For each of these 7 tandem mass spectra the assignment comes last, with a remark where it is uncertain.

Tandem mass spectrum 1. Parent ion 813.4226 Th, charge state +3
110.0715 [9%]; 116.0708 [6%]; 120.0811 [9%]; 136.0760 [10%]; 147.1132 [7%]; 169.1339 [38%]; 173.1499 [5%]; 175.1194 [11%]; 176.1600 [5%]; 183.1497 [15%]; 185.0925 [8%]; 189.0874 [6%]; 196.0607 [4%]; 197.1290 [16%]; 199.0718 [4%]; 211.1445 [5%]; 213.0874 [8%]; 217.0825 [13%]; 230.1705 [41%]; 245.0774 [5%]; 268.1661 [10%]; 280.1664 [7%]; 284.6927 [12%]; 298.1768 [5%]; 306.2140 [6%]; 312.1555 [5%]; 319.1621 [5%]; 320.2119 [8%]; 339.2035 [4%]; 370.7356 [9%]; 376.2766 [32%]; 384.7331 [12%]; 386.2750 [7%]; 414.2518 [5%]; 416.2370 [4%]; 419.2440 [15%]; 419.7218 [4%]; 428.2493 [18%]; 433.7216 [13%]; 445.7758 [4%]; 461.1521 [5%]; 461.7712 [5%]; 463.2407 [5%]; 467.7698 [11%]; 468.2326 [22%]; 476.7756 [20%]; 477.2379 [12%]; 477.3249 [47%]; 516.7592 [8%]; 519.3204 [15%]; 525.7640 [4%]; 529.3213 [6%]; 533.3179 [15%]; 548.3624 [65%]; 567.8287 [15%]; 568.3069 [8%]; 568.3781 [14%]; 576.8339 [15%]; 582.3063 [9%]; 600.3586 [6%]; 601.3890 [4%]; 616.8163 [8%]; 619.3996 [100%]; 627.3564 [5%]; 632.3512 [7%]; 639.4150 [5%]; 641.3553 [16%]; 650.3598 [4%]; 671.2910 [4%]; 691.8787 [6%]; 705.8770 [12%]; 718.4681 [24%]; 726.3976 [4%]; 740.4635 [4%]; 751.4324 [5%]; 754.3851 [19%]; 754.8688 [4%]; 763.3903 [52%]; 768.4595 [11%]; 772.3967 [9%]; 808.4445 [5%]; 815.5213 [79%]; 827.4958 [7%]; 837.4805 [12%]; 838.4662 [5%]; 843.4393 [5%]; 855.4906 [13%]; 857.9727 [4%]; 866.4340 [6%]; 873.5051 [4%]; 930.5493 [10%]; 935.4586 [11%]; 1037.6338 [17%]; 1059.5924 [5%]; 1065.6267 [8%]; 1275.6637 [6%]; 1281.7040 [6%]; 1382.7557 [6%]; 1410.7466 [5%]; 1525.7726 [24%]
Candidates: {"(tmt)-RLS(ph)AESPISEEDPVAATK(tmt)": 0.98}
Precursor error: -2.0 ppm; Bond coverage: 13 of 17; Neutral mass: 2437.246 Da
Labelled peaks: 376.2766 (y1), 477.3249 (y2), 548.3624 (y3), 619.3996 (y4), 718.4681 (y5), 815.5213 (y6), 930.5493 (y7), 1059.5924 (y8), 1275.6637 (y10), 386.2750 (b1), 866.4340 (b5), 433.7216 (b5++), 477.2379 (b6++), 525.7640 (b7++), 582.3063 (b8++), 754.8688 (b11++), 601.3890 (y4-H2O), 568.3781 (b3-H3PO4), 284.6927 (b3-H3PO4++), 639.4150 (b4-H3PO4), 320.2119 (b4-H3PO4++), 768.4595 (b5-H3PO4), 384.7331 (b5-H3PO4++), 855.4906 (b6-H3PO4), 935.4586 (b6-H2O), 428.2493 (b6-H3PO4++), 468.2326 (b6-H2O++), 476.7756 (b7-H3PO4++), 516.7592 (b7-H2O++), 1065.6267 (b8-H3PO4), 533.3179 (b8-H3PO4++), 576.8339 (b9-H3PO4++), 616.8163 (b9-H2O++), 1281.7040 (b10-H3PO4), 641.3553 (b10-H3PO4++), 1410.7466 (b11-H3PO4), 705.8770 (b11-H3PO4++), 1525.7726 (b12-H3PO4), 763.3903 (b12-H3PO4++), 169.1339 (internal PV-CO), 183.1497 (internal PI-CO), 185.0925 (internal SP), 189.0874 (internal ES-CO), 197.1290 (internal PV), 199.0718 (internal ES-H2O), 211.1445 (internal PI), 213.0874 (internal DP), 217.0825 (internal ES), 245.0774 (internal ED), 268.1661 (internal PVA), 280.1664 (internal SPI-H2O), 298.1768 (internal SPI), 312.1555 (internal DPV), 339.2035 (internal PVAA), 461.1521 (internal SEED), 671.2910 (internal PISEED), 230.1705 (tag ion)

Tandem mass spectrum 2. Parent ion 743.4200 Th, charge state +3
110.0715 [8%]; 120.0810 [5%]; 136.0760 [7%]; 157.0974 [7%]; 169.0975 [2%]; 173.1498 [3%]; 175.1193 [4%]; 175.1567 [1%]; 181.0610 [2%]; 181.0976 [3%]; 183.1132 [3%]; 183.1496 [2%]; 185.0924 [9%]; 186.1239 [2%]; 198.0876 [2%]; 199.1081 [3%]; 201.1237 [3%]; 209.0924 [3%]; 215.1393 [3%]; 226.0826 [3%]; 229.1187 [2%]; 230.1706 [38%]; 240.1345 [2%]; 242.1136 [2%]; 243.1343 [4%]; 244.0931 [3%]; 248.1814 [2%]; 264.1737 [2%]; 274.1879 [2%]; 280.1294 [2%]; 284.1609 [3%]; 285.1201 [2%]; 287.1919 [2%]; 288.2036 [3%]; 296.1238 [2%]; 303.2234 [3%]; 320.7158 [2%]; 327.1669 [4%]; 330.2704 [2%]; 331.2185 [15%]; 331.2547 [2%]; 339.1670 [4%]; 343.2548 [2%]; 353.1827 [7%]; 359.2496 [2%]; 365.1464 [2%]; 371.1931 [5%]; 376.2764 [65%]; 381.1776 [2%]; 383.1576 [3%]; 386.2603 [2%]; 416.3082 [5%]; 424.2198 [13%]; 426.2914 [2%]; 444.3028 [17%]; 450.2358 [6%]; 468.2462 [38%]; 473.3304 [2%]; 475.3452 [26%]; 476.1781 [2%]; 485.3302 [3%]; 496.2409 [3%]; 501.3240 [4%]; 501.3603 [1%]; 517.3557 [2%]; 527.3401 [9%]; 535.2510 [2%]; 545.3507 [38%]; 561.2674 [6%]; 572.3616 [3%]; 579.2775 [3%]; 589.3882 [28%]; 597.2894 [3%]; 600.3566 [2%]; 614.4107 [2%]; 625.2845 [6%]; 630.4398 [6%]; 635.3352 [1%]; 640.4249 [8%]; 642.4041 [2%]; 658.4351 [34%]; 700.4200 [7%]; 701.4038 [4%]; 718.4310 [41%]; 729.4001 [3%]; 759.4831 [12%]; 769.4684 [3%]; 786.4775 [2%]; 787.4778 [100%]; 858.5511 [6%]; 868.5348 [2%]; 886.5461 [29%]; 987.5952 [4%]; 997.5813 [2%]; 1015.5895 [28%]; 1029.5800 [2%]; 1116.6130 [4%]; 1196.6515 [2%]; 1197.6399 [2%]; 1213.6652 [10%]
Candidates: {"(tmt)-TITLEVEPSD(-h2o)TIENVK(tmt)": 0.70, "(tmt)-TITLEVEPSDT(-h2o)IENVK(tmt)": 0.10, "(tmt)-TITLEVEPS(-h2o)DTIENVK(tmt)": 0.05}
The peaks do not settle the modification site.
Neutral mass: 2227.238 Da
Labelled peaks (top candidate): 376.2764 (y1), 475.3452 (y2), 589.3882 (y3), 718.4310 (y4), 1029.5800 (y7), 1116.6130 (y8), 1213.6652 (y9), 331.2185 (b1), 444.3028 (b2), 545.3507 (b3), 658.4351 (b4), 787.4778 (b5), 886.5461 (b6), 1015.5895 (b7), 359.2496 (y1-NH3), 572.3616 (y3-NH3), 700.4200 (y4-H2O), 701.4038 (y4-NH3), 426.2914 (b2-H2O), 527.3401 (b3-H2O), 640.4249 (b4-H2O), 769.4684 (b5-H2O), 868.5348 (b6-H2O), 997.5813 (b7-H2O), 303.2234 (a1), 416.3082 (a2), 517.3557 (a3), 630.4398 (a4), 759.4831 (a5), 858.5511 (a6), 987.5952 (a7), 157.0974 (internal PS-CO), 185.0924 (internal PS), 201.1237 (internal EV-CO), 215.1393 (internal IT), 226.0826 (internal EN-H2O), 229.1187 (internal EV), 243.1343 (internal LE), 244.0931 (internal EN), 383.1576 (internal PSD(-h2o)T), 496.2409 (internal PSD(-h2o)TI), 625.2845 (internal PSD(-h2o)TIE), 230.1706 (tag ion)

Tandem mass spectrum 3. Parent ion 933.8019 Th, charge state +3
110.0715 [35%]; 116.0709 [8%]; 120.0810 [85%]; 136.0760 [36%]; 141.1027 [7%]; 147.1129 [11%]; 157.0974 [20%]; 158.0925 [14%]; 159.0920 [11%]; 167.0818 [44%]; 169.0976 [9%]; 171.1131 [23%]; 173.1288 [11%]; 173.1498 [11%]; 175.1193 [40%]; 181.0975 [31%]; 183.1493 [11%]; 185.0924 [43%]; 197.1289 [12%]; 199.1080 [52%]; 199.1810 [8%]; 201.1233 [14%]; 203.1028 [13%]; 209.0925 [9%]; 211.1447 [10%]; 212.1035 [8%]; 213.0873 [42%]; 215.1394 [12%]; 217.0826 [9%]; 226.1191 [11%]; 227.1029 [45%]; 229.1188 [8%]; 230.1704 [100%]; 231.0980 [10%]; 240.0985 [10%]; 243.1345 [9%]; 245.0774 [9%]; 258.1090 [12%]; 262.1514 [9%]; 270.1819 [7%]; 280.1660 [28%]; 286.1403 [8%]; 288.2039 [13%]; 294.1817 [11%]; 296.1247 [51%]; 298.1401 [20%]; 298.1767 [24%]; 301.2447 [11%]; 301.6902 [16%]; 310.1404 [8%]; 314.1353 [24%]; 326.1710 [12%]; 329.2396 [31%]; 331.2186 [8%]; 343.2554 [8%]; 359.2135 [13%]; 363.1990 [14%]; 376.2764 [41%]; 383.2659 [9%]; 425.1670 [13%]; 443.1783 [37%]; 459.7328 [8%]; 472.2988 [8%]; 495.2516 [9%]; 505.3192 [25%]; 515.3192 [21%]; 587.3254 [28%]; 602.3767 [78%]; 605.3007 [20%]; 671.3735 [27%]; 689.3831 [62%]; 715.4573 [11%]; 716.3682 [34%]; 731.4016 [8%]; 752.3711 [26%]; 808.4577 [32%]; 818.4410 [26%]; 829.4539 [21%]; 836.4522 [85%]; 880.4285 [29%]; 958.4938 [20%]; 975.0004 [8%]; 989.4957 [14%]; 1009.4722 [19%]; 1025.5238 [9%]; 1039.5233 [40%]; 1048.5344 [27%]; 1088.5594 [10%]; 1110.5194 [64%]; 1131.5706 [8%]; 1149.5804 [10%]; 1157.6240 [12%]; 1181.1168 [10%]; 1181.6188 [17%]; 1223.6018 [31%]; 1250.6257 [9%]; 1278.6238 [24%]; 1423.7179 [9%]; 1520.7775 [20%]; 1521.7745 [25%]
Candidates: {"(tmt)-VWSSFPDTEPSLITEQFNQTSR with an M+1 precursor": 0.99}
Bond coverage: 17 of 21; Neutral mass: 2798.384 Da (M+1 peak)
Labelled peaks: 175.1193 (y1), 262.1514 (y2), 363.1990 (y3), 605.3007 (y5), 752.3711 (y6), 880.4285 (y7), 1009.4722 (y8), 1110.5194 (y9), 1223.6018 (y10), 1423.7179 (y12), 1520.7775 (y13), 329.2396 (b1), 515.3192 (b2), 689.3831 (b4), 836.4522 (b5), 1048.5344 (b7), 1149.5804 (b8), 1278.6238 (b9), 158.0925 (y1-NH3), 671.3735 (b4-H2O), 818.4410 (b5-H2O), 1131.5706 (b8-H2O), 301.2447 (a1), 808.4577 (a5), 1250.6257 (a9), 280.1660 (internal PSL-H2O), 296.1247 (internal PDT-H2O), 298.1767 (internal PSL), 314.1353 (internal PDT), 443.1783 (internal PDTE), 120.0810 (imm. F), 159.0920 (imm. W), 230.1704 (tag ion), 1521.7745 (y13 iso1)

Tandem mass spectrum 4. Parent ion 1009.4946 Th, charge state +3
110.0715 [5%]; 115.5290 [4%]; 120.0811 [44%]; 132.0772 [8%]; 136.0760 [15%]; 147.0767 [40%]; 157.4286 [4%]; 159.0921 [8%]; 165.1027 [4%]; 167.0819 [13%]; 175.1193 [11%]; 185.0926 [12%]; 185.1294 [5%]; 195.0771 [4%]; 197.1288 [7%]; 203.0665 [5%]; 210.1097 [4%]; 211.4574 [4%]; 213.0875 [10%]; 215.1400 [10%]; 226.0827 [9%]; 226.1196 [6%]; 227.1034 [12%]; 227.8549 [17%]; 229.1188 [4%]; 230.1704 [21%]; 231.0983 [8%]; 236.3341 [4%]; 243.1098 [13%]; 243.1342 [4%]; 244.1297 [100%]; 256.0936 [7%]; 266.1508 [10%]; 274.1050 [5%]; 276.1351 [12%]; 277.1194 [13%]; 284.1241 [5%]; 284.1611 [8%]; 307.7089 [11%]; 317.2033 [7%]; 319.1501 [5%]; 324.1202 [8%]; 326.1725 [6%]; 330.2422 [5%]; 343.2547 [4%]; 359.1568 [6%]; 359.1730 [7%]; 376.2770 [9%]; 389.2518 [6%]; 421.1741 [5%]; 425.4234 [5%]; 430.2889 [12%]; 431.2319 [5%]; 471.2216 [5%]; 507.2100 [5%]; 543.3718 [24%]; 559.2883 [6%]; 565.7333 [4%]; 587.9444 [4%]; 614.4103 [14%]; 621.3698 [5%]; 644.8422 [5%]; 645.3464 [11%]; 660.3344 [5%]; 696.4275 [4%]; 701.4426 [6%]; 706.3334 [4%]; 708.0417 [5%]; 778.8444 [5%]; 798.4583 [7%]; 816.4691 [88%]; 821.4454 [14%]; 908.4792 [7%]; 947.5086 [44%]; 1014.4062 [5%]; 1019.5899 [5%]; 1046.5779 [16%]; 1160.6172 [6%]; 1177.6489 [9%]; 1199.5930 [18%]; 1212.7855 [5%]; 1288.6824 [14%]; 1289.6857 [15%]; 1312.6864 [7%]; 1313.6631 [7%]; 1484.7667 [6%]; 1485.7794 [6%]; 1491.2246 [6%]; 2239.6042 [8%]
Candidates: {"(tmt)-SLLASDMVNQIPSVFQTEFENSDPQ with an M+1 precursor": 0.98}
Bond coverage: 13 of 24; Neutral mass: 3025.462 Da (M+1 peak)
Labelled peaks: 147.0767 (y1), 244.1297 (y2), 359.1568 (y3), 317.2033 (b1), 430.2889 (b2), 543.3718 (b3), 614.4103 (b4), 701.4426 (b5), 816.4691 (b6), 947.5086 (b7), 1046.5779 (b8), 1160.6172 (b9), 1288.6824 (b10), 226.1196 (y2-H2O), 227.1034 (y2-NH3), 798.4583 (b6-H2O), 167.0819 (internal PS-H2O), 185.0926 (internal PS), 185.1294 (internal LA), 203.0665 (internal SD), 213.0875 (internal DP), 231.0983 (internal TE), 243.1098 (internal NQ), 256.0936 (internal ASD-H2O), 266.1508 (internal PSV-H2O), 274.1050 (internal ASD), 276.1351 (internal FQ), 277.1194 (internal EF), 284.1611 (internal PSV), 431.2319 (internal PSVF), 507.2100 (internal TEFE), 559.2883 (internal PSVFQ), 660.3344 (internal PSVFQT), 120.0811 (imm. F), 230.1704 (tag ion), 1289.6857 (b10 iso1)

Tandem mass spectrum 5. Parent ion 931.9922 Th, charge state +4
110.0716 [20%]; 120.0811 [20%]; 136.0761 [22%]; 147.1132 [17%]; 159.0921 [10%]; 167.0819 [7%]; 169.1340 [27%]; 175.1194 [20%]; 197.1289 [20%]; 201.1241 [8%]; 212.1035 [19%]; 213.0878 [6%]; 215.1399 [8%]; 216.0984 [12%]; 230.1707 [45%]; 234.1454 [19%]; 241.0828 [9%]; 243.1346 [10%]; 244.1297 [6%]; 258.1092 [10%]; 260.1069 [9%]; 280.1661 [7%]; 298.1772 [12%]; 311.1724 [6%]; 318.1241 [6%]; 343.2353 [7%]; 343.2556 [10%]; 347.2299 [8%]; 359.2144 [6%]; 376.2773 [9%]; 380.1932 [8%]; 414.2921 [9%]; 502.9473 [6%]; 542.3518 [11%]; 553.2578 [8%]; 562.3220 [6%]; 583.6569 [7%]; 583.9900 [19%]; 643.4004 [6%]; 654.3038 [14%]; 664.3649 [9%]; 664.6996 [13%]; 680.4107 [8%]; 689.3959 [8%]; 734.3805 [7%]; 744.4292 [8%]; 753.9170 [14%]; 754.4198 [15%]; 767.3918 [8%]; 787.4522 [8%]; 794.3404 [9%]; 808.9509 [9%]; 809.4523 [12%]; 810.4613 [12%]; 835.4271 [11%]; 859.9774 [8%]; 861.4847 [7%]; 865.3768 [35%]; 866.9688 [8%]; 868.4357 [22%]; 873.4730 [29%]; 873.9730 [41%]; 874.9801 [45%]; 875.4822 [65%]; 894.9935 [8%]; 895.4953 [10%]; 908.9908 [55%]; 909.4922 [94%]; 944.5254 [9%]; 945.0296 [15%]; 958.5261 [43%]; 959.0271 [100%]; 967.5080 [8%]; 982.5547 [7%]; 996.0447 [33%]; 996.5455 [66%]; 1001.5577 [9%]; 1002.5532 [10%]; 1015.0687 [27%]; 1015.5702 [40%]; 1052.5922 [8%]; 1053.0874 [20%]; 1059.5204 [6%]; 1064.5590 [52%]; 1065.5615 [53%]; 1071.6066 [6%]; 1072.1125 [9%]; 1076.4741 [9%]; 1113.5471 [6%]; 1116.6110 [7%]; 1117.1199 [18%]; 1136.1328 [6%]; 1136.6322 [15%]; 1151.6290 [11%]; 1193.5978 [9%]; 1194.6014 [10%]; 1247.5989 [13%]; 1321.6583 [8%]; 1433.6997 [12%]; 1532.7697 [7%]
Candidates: {"(tmt)-LAQTGSVDK(tmt)EEEAVIIEMQEPVTLTFAC(cam)R with an M+2 precursor": 0.99}
Bond coverage: 23 of 28; Neutral mass: 3723.940 Da (M+2 peak)
Labelled peaks: 175.1194 (y1), 553.2578 (y4), 654.3038 (y5), 767.3918 (y6), 868.4357 (y7), 967.5080 (y8), 1064.5590 (y9), 1193.5978 (y10), 1321.6583 (y11), 343.2556 (b1), 414.2921 (b2), 542.3518 (b3), 643.4004 (b4), 787.4522 (b6), 1001.5577 (b8), 744.4292 (b10++), 808.9509 (b11++), 873.4730 (b12++), 908.9908 (b13++), 958.5261 (b14++), 1015.0687 (b15++), 1071.6066 (b16++), 1136.1328 (b17++), 318.1241 (y2-NH3), 244.1297 (internal GSV), 280.1661 (internal PVT-H2O), 298.1772 (internal PVT), 120.0811 (imm. F), 230.1707 (tag ion), 809.4523 (b11++ iso1), 873.9730 (b12++ iso1), 909.4922 (b13++ iso1), 959.0271 (b14++ iso1), 1002.5532 (b8 iso1), 1015.5702 (b15++ iso1), 1065.5615 (y9 iso1), 1072.1125 (b16++ iso1), 1136.6322 (b17++ iso1), 1194.6014 (y10 iso1)

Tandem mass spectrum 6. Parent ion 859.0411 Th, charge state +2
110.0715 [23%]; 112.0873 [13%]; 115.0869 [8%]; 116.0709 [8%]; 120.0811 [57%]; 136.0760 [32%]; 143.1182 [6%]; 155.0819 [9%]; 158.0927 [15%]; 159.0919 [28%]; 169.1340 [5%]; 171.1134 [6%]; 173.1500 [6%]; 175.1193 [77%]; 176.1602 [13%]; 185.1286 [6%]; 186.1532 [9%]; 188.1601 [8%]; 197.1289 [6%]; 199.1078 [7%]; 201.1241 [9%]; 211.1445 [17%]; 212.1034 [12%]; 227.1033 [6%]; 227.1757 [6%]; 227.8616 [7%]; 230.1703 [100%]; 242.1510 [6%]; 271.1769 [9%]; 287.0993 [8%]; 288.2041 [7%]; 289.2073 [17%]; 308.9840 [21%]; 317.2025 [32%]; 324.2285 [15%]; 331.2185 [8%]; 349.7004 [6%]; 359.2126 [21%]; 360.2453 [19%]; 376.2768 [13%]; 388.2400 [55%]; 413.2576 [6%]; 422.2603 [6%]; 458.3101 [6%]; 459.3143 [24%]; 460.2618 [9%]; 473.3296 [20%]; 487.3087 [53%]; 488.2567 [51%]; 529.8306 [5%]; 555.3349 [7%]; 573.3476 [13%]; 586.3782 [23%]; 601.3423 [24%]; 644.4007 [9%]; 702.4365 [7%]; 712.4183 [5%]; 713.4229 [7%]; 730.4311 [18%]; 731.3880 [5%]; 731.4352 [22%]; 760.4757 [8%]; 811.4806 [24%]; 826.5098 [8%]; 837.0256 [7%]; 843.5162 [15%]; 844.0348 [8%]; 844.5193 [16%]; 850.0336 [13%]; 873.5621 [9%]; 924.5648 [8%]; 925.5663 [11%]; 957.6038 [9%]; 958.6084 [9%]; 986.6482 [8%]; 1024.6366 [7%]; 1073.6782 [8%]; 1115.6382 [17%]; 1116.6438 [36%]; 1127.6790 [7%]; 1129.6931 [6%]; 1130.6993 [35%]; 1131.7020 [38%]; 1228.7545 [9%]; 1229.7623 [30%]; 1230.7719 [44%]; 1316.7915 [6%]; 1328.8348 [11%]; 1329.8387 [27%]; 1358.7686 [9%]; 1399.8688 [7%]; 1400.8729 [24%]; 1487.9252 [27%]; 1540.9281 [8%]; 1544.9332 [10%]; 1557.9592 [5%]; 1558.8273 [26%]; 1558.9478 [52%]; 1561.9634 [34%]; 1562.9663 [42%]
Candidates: {"(tmt)-SAVVGSIITSLGILR with an M+2 precursor": 0.99}
Bond coverage: 9 of 14; Neutral mass: 1716.068 Da (M+2 peak)
Labelled peaks: 175.1193 (y1), 288.2041 (y2), 458.3101 (y4), 1129.6931 (y11), 1228.7545 (y12), 317.2025 (b1), 388.2400 (b2), 487.3087 (b3), 586.3782 (b4), 730.4311 (b6), 843.5162 (b7), 158.0927 (y1-NH3), 271.1769 (y2-NH3), 712.4183 (b6-H2O), 289.2073 (a1), 360.2453 (a2), 459.3143 (a3), 702.4365 (a6), 112.0873 (imm. R-NH3), 230.1703 (tag ion), 713.4229 (b6-H2O iso1), 731.4352 (b6 iso1), 844.5193 (b7 iso1), 1130.6993 (y11 iso1), 1131.7020 (y11 iso2), 1229.7623 (y12 iso1), 1230.7719 (y12 iso2)

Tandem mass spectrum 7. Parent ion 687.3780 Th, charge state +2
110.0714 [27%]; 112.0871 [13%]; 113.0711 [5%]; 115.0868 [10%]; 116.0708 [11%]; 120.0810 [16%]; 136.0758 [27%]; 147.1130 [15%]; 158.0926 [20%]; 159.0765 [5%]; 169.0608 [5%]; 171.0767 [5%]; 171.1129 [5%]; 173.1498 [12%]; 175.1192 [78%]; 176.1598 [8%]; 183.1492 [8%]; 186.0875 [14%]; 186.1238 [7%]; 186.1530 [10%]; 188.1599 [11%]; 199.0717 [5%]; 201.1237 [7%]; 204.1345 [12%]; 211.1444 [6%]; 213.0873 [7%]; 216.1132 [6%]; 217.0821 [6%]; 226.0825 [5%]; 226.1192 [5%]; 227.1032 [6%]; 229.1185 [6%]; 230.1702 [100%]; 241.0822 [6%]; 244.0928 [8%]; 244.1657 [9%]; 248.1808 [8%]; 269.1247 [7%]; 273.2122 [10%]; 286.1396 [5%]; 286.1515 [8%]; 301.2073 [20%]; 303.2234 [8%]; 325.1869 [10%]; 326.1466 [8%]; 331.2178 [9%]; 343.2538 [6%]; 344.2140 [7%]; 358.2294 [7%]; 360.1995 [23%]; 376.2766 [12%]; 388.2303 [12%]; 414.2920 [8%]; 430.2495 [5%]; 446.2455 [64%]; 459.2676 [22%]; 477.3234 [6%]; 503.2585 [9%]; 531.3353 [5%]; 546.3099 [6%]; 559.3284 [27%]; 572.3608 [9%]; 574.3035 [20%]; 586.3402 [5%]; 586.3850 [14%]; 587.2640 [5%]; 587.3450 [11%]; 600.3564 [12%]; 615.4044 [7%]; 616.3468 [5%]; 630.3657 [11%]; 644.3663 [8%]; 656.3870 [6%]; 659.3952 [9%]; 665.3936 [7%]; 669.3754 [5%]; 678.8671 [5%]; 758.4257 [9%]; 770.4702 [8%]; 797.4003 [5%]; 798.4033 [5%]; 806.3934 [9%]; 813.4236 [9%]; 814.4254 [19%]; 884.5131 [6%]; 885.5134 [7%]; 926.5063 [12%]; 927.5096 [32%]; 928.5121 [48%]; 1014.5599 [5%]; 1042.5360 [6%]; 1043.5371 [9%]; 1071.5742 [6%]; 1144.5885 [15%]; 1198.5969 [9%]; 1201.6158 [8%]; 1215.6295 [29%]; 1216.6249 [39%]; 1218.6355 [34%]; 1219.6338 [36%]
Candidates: {"(tmt)-TDLPLNEGQR with an M+2 precursor": 0.99}
Bond coverage: 6 of 9; Neutral mass: 1372.741 Da (M+2 peak)
Labelled peaks: 175.1192 (y1), 360.1995 (y3), 813.4236 (y7), 926.5063 (y8), 331.2178 (b1), 446.2455 (b2), 559.3284 (b3), 656.3870 (b4), 158.0926 (y1-NH3), 286.1515 (y2-NH3), 303.2234 (a1), 531.3353 (a3), 325.1869 (internal PLN), 112.0871 (imm. R-NH3), 230.1702 (tag ion), 814.4254 (y7 iso1), 927.5096 (y8 iso1), 928.5121 (y8 iso2)

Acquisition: Sample source (organism): Drosophila melanogaster. Sample details: extract: iPOND streptavidin pull-down of EdU-labelled nascent chromatin; multiplexed conditions: EdU pulse and thymidine chase replicates. Proteins were subjected to digestion with trypsin. Fragmentation: HCD.